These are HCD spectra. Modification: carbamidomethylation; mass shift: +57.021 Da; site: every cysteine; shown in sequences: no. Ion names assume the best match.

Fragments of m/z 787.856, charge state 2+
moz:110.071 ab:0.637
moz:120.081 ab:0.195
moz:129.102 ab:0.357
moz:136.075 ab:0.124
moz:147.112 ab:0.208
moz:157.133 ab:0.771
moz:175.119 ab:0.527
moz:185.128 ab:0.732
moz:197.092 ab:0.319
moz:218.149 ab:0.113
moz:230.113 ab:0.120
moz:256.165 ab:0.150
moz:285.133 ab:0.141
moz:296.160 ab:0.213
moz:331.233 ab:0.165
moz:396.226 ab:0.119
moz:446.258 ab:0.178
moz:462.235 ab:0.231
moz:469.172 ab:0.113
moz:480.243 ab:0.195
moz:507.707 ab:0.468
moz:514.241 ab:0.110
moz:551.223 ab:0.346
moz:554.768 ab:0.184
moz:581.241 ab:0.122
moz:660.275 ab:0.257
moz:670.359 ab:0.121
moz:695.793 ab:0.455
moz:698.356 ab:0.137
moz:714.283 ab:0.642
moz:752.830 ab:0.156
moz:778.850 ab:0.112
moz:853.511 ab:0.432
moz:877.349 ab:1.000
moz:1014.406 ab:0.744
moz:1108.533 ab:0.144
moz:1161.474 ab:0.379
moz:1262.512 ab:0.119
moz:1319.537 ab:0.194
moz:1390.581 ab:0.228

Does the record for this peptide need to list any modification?
No, nothing to report.

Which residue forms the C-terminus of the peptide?
Arginine, written R.

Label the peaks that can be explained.
175.12 y1, 551.22 y4, 714.28 y5, 877.35 y6, 1014.41 y7, 507.71 y7++, 1161.47 y8, 581.24 y8++, 1262.51 y9, 1319.54 y10, 660.28 y10++, 1390.58 y11, 695.79 y11++, 185.13 b2, 256.17 b3, 698.36 b7, 396.23 b5-H2O, 157.13 a2, 778.85 p-H2O++, 230.11 internal-AGT, 285.13 internal-FH, 110.07 imm(H), 120.08 imm(F), 136.08 imm(Y)

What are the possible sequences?
ALAGTFHYYSCER, high, 99%